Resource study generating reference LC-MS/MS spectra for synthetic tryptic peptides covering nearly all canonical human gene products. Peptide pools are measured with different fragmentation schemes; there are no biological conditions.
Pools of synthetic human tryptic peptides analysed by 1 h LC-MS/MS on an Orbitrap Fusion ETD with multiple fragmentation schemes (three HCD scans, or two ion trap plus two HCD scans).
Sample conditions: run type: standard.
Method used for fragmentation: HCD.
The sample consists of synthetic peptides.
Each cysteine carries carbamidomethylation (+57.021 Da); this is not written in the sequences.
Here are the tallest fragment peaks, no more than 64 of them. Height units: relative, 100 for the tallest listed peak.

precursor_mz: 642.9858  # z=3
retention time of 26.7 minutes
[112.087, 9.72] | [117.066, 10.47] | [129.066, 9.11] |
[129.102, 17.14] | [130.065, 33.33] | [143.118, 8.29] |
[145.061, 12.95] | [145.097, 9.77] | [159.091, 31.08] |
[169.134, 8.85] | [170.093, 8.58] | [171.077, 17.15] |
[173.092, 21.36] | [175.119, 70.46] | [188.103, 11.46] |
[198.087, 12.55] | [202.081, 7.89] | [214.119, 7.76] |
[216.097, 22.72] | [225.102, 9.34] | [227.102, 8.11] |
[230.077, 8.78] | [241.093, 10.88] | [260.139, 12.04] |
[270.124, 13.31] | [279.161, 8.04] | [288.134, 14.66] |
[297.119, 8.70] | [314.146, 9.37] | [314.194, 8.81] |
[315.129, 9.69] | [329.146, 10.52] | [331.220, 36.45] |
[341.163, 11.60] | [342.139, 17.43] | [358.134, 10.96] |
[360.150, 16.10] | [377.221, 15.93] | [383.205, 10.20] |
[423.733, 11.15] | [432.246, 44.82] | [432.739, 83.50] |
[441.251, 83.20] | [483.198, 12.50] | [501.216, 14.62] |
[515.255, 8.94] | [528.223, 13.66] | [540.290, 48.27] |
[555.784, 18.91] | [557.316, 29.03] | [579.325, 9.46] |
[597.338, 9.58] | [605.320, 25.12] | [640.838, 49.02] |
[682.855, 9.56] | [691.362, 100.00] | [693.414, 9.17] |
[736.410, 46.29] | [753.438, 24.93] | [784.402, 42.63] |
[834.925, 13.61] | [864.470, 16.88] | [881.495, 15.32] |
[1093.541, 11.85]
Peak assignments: 175.119 is y1+, 331.220 is y2+, 557.316 is y4+, 279.161 is y4++, 753.438 is y6+, 377.221 is y6++, 881.495 is y7+, 441.251 is y7++, 555.784 is y9++, 605.320 is y10++, 640.838 is y11++, 691.362 is y12++, 784.402 is y13++, 834.925 is y14++, 145.061 is b2+, 360.150 is b4+, 314.194 is y2-NH3+, 540.290 is y4-NH3+, 736.410 is y6-NH3+, 864.470 is y7-NH3+, 432.246 is y7-H2O++, 432.739 is y7-NH3++, 1093.541 is y9-NH3+, 682.855 is y12-NH3++, 241.093 is b3-H2O+, 342.139 is b4-H2O+, 528.223 is b5-H2O+, 117.066 is a2+, 145.097 is int. TA-CO, 173.092 is int. TA, 188.103 is int. NT-CO, 198.087 is int. NT-H2O, 202.081 is int. SN, 214.119 is int. VN, 216.097 is int. NT, 227.102 is int. PE, 230.077 is int. ND, 260.139 is int. TW-CO, 270.124 is int. TW-H2O, 288.134 is int. TW, 329.146 is int. VND, 358.134 is int. NDQ, 383.205 is int. PER, 579.325 is int. PVPER, 112.087 is imm(R-NH3), 159.091 is imm(W)
Match: GSNTWTAVNDQPVPERR
How sure: near certain
Modifications: none; Calculated mass: 1925.9344 Da; Precursor error: +0.6 ppm; Bonds covered: 12 of 16; Measured neutral mass: 1925.936 Da; Residues whose order the peaks leave open: G1-S2, N9-D10, P12-V13, P14-E15